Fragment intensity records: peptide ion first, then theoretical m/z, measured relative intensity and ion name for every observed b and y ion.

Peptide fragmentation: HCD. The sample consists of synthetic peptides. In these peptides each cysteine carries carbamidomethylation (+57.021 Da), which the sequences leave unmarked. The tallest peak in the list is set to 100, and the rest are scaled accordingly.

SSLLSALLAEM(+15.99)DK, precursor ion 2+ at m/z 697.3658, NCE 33
147.113	27	y1
175.071	17	b2
262.140	6	y2
288.155	58	b3
401.239	14	b4
409.175	32	y3
538.218	30	y4
559.309	7	b6
609.255	63	y5
672.393	9	b7
722.339	62	y6
835.423	48	y7
906.460	38	y8
993.492	100	y9
1106.576	35	y10
1219.660	6	y11

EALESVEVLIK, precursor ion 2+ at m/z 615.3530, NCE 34
147.113	33	y1
201.087	67	b2
260.197	30	y2
314.171	10	b3
373.281	29	y3
443.214	3	b4
472.349	22	y4
515.313	1	y9²⁺
601.392	30	y5
700.460	23	y6
787.492	100	y7
916.535	69	y8
1029.619	22	y9
1100.656	2	y10

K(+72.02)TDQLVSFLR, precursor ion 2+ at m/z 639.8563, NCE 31
175.119	42	y1
288.203	17	y2
302.171	38	b2
311.190	1	y5²⁺
379.208	3	b6²⁺
417.198	27	b3
435.271	12	y3
522.303	79	y4
545.257	17	b4
621.372	64	y5
658.341	10	b5
734.456	49	y6
757.409	1	b6
862.515	44	y7
977.541	100	y8
1078.589	44	y9

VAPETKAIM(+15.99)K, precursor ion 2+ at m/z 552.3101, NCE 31
147.113	4	y1
171.113	85	b2
268.166	1	b3
294.148	1	y2
349.198	2	b7²⁺
397.208	1	b4
407.232	1	y3
467.257	100	y8²⁺
502.776	4	y9²⁺
626.351	1	b6
697.388	1	b7
707.412	8	y6
836.455	11	y7
933.507	89	y8
1004.544	9	y9

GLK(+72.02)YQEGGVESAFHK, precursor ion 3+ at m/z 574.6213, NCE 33
147.113	13	y1
171.113	24	b2
284.172	53	y2
295.158	3	y5²⁺
331.679	4	b5²⁺
359.680	4	y6²⁺
371.229	100	b3
396.200	5	b6²⁺
409.214	5	y7²⁺
424.711	4	b7²⁺
431.240	27	y3
437.725	4	y8²⁺
466.235	9	y9²⁺
502.277	21	y4
530.757	4	y10²⁺
534.292	15	b4
589.309	71	y5
594.786	4	y11²⁺
662.351	9	b5
676.318	12	y12²⁺
718.352	88	y6
776.376	11	y13²⁺
791.393	2	b6
817.420	14	y7
848.415	2	b7
874.442	24	y8
905.436	10	b8
931.463	62	y9
1060.506	55	y10
1188.564	10	y11
1351.628	4	y12